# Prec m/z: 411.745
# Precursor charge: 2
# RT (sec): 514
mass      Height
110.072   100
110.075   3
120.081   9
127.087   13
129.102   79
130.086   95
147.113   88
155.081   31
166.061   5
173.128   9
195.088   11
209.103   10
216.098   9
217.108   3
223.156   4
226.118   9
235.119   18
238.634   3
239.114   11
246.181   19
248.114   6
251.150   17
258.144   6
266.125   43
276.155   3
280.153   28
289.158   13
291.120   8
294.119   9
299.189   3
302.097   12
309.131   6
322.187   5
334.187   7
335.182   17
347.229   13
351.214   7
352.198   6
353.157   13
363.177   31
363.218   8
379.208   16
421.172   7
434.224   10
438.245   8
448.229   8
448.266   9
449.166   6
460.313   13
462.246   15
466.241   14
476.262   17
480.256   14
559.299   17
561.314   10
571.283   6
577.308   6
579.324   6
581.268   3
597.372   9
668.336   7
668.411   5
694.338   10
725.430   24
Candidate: PGAHLTVK [0.99]
Modifications: none | Molecular formula: C37H63N11O10 | Calculated monoisotopic mass: 821.4759 Da | Intensity explained: 74% | Bonds covered: 7 of 7 | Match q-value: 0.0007 | Precursor neutral mass: 821.475 Da | Order not shown by the fragments: none
Ions assigned: {"imm(H)": 110.072, "a2": 127.087, "y1-H2O": 129.102, "y1-NH3": 130.086, "y1": 147.113, "b2": 155.081, "internal AH": 209.103, "internal HL-CO": 223.156, "b3": 226.118, "b5++": 238.634, "y2": 246.181, "internal HL": 251.150, "internal GAH": 266.125, "b6-H2O++": 280.153, "b6++": 289.158, "y5++": 299.189, "internal AHL": 322.187, "internal HLT-H2O": 334.187, "a4": 335.182, "y3": 347.229, "internal HLT": 352.198, "b4": 363.177, "y7++": 363.218, "internal GAHL": 379.208, "a5": 448.266, "y4": 460.313, "b5": 476.262, "b6-H2O": 559.299, "b6": 577.308, "y5": 597.372, "y6": 668.411, "y7": 725.430}

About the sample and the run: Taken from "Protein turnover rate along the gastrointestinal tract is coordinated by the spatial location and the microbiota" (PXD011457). The sample was sourced from Mus musculus. The sample: treatment: germ-free. Proteolytic enzyme: trypsin. The data were collected using HCD fragmentation.